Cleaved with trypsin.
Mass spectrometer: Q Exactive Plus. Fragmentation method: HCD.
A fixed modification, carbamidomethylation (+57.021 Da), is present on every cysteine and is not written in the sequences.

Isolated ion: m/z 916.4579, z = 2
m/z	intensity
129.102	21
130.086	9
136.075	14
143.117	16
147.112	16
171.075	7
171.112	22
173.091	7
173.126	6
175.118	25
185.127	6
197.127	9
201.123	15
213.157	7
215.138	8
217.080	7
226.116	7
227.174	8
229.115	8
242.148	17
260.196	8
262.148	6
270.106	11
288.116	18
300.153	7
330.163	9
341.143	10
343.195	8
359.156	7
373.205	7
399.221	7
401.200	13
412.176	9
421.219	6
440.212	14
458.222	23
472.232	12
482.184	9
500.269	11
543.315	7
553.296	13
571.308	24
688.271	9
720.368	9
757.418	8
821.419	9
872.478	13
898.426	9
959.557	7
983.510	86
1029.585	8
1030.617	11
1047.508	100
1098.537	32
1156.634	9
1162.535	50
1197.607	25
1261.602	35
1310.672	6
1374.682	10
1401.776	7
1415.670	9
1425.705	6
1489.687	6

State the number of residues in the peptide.
17 residues.

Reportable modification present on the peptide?
Affirmative: oxidation on M16.

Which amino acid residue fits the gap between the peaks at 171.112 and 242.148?
The spacing of 71.036 matches alanine (A), whose residue mass is 71.037.

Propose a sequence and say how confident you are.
{"AVATDIVDPETGEIVM[Oxidation]R": "almost certain"}

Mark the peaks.
143.117  a2
171.112  b2
173.091  int(AT)
175.118  y1
201.123  int(DI-CO)
213.157  int(IV)
217.080  int(TD)
229.115  int(DI)
242.148  b3
270.106  int(ATD-H2O)
288.116  int(ATD)
300.153  int(GEI)
330.163  int(TDI)
343.195  b4
399.221  int(GEIV)
401.200  int(ATDI)
421.219  y3
440.212  b5-H2O
458.222  b5
553.296  b6-H2O
571.308  b6
720.368  y6
757.418  y7-CH4SO
821.419  y7
983.510  y9-CH4SO
1047.508  y9
1098.537  y10-CH4SO
1162.535  y10
1197.607  y11-CH4SO
1261.602  y11
1374.682  y12
1425.705  y13-CH4SO

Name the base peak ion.
m/z 1047.508 is assigned as y9, that is, the last 9 residues (PETGEIVMR), charge 1+.

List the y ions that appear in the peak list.
y1, y3, y6, y7, y9, y10, y11 and y12.